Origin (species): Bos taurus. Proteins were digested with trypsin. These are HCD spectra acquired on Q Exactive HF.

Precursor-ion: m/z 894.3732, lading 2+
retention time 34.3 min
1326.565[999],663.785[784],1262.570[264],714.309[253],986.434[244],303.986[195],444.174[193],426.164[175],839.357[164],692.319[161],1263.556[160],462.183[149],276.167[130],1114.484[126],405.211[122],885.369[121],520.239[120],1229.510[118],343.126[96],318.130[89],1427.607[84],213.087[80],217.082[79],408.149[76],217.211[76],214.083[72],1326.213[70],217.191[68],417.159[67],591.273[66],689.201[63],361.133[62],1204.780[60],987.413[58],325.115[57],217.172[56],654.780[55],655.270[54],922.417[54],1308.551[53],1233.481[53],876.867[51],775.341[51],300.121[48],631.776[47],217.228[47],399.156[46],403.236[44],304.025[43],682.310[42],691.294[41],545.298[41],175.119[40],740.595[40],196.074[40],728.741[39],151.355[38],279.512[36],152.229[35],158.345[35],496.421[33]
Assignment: GSSETPDQFM[Oxidation]TADETR
Conf.: very strong, 99%
Modifications: oxidation on M10; Chemical formula: C71H110N20O32S; Calculated mass: 1786.7316 Da; Precursor error: +0.2 ppm; Share of listed intensity explained: 72%; Bond coverage: 12 of 15; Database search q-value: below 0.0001; From protein: CD44 antigen (CD44, Q29423); Position in protein: 340-355; Protein's organism: Bos taurus; Residues the ladder does not order: G1-E4
Identified fragments: 175.119 y(1); 213.087 int PD; 214.083 b(3)-H2O; 217.082 int SE; 276.167 y(2); 300.121 int SET-H2O; 318.130 int SET; 343.126 b(4)-H2O; 361.133 b(4); 405.211 y(3); 417.159 int TADE; 444.174 b(5)-H2O; 462.183 b(5); 520.239 y(4); 591.273 y(5); 654.780 y(11)-H2O^2; 655.270 y(11)-NH3^2; 663.785 y(11)^2; 682.310 y(12)-CH4SO^2; 692.319 y(6); 714.309 y(12)^2; 839.357 y(7); 885.369 precursor-H2O^2; 986.434 y(8); 1114.484 y(9); 1229.510 y(10); 1262.570 y(11)-CH4SO; 1308.551 y(11)-H2O; 1326.565 y(11); 1427.607 y(12)